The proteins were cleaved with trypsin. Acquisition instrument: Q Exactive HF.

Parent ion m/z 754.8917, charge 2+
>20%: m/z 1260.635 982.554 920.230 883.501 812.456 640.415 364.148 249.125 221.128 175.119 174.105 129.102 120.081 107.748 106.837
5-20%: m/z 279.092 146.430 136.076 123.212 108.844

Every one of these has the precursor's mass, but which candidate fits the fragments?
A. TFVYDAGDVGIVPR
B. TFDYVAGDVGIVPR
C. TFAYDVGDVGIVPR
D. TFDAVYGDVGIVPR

The answer is B. A count of matched b and y ions gives 6 for A, 8 for B, 5 for C and 6 for D.

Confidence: high
Assigned peaks: y1 175.119, y6 640.415, y8 812.456, y9 883.501, y10 982.554, y12 1260.635, b2 249.125, b3 364.148, a2 221.128, F immonium 120.081, Y immonium 136.076